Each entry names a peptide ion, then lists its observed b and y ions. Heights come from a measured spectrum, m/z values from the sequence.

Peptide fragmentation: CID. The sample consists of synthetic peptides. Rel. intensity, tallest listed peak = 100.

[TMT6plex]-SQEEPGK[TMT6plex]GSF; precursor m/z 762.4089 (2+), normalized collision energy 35
317.20 7 b1
411.24 1 y6++
445.26 9 b2
574.30 35 b3
607.84 34 b7++
636.35 19 b8++
667.40 7 y4
679.87 27 b9++
703.35 76 b4
724.42 8 y5
800.40 2 b5
821.47 100 y6
857.42 4 b6
950.51 17 y7
1079.56 9 y8
1207.62 6 y9

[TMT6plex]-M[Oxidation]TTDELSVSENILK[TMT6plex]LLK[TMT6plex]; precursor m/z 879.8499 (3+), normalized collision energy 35
376.28 67 y1
489.36 33 y2
602.44 33 y3
650.46 67 y7++
908.09 33 y12++
959.70 33 y4
972.61 67 y13++
1018.55 33 b14++
1072.79 33 y5
1075.09 33 b15++
1131.17 100 y16++
1209.59 100 b9

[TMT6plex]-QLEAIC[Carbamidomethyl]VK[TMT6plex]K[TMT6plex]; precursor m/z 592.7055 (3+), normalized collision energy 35
188.64 2 y1++
358.23 32 b1
367.27 8 y2++
376.28 22 y1
416.80 10 y3++
471.31 17 b2
496.82 43 y4++
553.36 16 y5++
588.88 4 y6++
600.36 23 b3
653.40 39 y7++
671.39 21 b4
700.92 27 b8++
709.94 100 y8++
733.53 15 y2
784.48 17 b5
832.60 6 y3
944.51 4 b6
992.63 9 y4
1043.58 4 b7
1105.72 2 y5
1176.75 2 y6

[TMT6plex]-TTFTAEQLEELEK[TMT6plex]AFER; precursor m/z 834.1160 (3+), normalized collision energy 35
304.16 3 y2
331.22 7 b1
432.27 7 b2
440.27 33 y5++
451.23 7 y3
522.27 10 y4
561.33 35 y7++
579.33 12 b3
680.38 15 b4
751.42 22 b5
810.94 17 y11++
875.46 10 y12++
879.52 15 y5
880.46 25 b6
910.98 15 y13++
961.51 17 y14++
990.04 28 b13++
1008.57 35 y6
1025.56 30 b14++
1035.04 22 y15++
1085.57 43 y16++
1099.09 12 b15++
1121.65 15 y7
1163.61 100 b16++
1250.69 22 y8
1379.74 18 y9
1492.77 12 b11
1620.88 2 y11
1621.82 12 b12

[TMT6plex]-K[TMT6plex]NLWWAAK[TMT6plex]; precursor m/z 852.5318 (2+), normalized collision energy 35
376.28 88 y1
447.31 82 y2
500.82 14 b4++
518.35 87 y3
559.32 14 y7++
587.43 47 b1
593.86 40 b5++
629.38 58 b6++
664.90 26 b7++
701.47 82 b2
704.43 100 y4
814.56 74 b3
890.51 81 y5
1000.63 100 b4
1003.59 38 y6
1117.64 77 y7
1186.71 74 b5
1257.75 94 b6
1328.79 69 b7

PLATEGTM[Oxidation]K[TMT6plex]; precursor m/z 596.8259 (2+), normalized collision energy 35
211.14 19 b2
282.18 28 b3
341.19 3 y4++
376.28 37 y1
383.23 17 b4
405.72 6 y5++
456.24 13 y6++
491.76 29 y7++
512.27 40 b5
523.31 35 y2
548.30 13 y8++
569.29 16 b6
624.36 22 y3
670.34 6 b7
681.38 100 y4
810.42 41 y5
817.38 8 b8
911.47 43 y6
982.51 35 y7
1095.59 2 y8

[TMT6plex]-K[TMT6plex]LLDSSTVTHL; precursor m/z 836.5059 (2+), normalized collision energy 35
269.16 14 y2
370.21 18 y3
469.28 3 y4
508.33 2 b5++
543.30 2 y10++
551.85 7 b6++
570.32 3 y5
587.43 11 b1
602.37 23 b7++
651.91 43 b8++
657.36 5 y6
700.51 8 b2
702.43 66 b9++
744.39 49 y7
770.96 100 b10++
813.60 17 b3
859.42 4 y8
928.62 94 b4
972.50 3 y9
1015.66 5 b5
1085.58 6 y10
1102.69 6 b6
1203.73 13 b7
1302.80 41 b8
1403.85 47 b9

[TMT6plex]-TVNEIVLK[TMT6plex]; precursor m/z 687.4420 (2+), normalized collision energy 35
331.22 35 b1
376.28 79 y1
415.78 2 y5++
430.29 37 b2
489.36 87 y2
522.34 1 y7++
544.33 31 b3
588.43 93 y3
673.37 100 b4
701.51 64 y4
786.46 76 b5
830.55 20 y5
885.52 89 b6
944.60 79 y6
998.61 67 b7
1043.67 44 y7

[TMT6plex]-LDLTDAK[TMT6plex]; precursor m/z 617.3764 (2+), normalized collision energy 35
343.25 9 b1
376.28 7 y1
446.25 5 y6++
447.31 100 y2
458.28 54 b2
562.34 8 y3
571.37 10 b3
663.39 14 y4
672.41 6 b4
776.47 43 y5
787.44 92 b5
858.48 5 b6
891.50 20 y6